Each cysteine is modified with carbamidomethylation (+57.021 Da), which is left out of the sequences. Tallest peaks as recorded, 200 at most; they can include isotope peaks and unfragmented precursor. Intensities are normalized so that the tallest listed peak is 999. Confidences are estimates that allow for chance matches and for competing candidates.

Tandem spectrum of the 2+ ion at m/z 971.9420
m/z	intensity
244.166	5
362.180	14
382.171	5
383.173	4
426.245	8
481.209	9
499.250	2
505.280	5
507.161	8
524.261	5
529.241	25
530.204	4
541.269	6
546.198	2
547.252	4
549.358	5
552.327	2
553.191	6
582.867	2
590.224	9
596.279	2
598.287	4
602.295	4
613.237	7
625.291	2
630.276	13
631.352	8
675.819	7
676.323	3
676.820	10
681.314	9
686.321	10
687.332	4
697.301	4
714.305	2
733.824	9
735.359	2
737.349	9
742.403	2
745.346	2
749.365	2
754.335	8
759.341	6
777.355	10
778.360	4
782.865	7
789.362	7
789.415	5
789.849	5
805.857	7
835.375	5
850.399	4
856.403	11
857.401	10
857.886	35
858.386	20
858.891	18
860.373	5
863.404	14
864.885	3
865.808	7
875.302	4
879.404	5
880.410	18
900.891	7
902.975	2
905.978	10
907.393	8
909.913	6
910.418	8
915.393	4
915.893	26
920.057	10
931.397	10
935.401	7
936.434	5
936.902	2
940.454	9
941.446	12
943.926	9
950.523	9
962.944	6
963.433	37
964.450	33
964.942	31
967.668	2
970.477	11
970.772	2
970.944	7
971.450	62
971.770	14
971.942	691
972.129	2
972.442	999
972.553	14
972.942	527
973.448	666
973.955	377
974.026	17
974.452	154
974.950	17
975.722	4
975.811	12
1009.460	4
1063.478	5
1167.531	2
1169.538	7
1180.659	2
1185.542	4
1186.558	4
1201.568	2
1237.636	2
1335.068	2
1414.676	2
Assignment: IDHYTFTGGAHGYQGYR [90%]
Modified residues: none
Precursor mass error: -3.3 ppm
Intensity explained: 72%
Bonds covered: 8 of 16
Neutral mass: 1941.869 Da
Order not fixed by the main ion series: T7-A10, H11-G12, Y13-R17
Labelled peaks: y5 = 686.32, y7 +HG = 880.41, y13 = 1414.68, y14++ +Y = 789.36, y15++ +H = 857.89, y16++ +D = 915.39, b4 = 529.24, b5 +T = 630.28, b6 +F = 777.36, b10 = 1063.48, b6-H2O = 759.34, a5 = 602.30, a6 = 749.37, prec-H2O++ = 962.94, prec-NH3++ = 963.43, prec++ = 971.94, b6 13C = 778.36, y15++ 13C = 858.39, y15++ 13C2 = 858.89, prec++ 13C = 972.44, prec++ 13C2 = 972.94, prec++ 13C3 = 973.45

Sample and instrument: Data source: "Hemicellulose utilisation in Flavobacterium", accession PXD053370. Taxonomy: Flavobacterium sp. F52. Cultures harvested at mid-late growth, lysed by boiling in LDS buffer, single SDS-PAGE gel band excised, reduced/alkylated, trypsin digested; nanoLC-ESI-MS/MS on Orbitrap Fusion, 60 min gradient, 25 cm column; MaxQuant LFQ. The sample: material: whole cells; medium: minimal A medium with glucose. The proteins underwent trypsin digestion. The experiment used Orbitrap Fusion as its mass spectrometer.